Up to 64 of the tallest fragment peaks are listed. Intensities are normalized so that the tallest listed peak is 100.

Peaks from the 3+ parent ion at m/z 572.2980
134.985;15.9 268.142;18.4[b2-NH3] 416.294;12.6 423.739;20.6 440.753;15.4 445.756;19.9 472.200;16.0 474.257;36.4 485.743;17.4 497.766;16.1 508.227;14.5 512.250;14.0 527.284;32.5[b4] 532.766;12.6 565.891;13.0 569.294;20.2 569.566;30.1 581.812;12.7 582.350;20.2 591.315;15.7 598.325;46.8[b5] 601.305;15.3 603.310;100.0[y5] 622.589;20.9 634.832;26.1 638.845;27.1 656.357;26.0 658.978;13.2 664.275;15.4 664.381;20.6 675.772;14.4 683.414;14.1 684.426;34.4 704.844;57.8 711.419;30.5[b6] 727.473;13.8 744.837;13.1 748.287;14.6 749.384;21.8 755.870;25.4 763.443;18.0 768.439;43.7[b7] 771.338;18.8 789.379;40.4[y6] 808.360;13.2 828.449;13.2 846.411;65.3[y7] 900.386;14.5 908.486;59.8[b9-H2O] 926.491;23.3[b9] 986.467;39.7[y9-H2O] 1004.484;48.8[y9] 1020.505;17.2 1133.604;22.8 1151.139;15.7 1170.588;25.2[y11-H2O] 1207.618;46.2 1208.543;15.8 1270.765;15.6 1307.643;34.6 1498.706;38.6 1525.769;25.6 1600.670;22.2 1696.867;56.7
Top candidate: QRLEALGTGWEELGR (0.99)
Modified residues: none | Elemental formula: C74H119N23O24 | Bonds covered: 7 of 14 | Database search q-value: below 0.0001 | Protein: Spectrin beta chain, non-erythrocytic 2 (SPTBN2, O15020) | Residues: 1145-1159 | Species: Homo sapiens

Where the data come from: This sample is of Homo sapiens origin. Sample details: material: esophageal biopsy. Digest: trypsin. Spectrometer: timsTOF Pro 2.